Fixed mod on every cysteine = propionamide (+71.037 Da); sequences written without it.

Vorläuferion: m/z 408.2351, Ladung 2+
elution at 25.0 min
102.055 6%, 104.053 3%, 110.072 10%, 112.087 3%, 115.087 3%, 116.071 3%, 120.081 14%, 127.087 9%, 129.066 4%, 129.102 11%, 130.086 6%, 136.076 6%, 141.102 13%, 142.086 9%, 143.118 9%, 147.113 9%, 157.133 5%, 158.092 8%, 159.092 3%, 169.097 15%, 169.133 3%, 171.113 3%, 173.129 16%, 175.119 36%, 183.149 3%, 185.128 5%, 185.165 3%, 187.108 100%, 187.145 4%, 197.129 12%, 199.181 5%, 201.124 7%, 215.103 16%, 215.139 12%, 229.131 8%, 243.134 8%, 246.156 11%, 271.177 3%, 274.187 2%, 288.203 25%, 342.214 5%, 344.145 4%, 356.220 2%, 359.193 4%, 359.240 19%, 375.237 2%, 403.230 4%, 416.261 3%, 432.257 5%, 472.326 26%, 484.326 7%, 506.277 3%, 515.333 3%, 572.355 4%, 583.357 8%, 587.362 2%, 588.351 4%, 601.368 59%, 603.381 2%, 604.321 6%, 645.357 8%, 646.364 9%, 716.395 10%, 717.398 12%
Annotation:
175.12	y1
246.16	y2
359.24	y3
472.33	y4
601.37	y5
215.10	b2
344.15	b3
158.09	y1-NH3
229.13	y2-NH3
342.21	y3-NH3
583.36	y5-H2O
187.11	a2
157.13	int IA-CO
185.13	int IA
215.14	int EI-CO
243.13	int EI
356.22	int EII
102.06	E immonium
112.09	R-NH3 immonium
ID: DVEIIAR (very high)
Mods: none
Mass error: +1.0 ppm
Intensity explained: 53%
Backbone bonds with an ion: 5 of 6
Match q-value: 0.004
Precursor neutral mass: 814.456 Da
Order not fixed by the main ion series: D1-V2

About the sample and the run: Proteins were digested with trypsin. Which instrument? Q Exactive.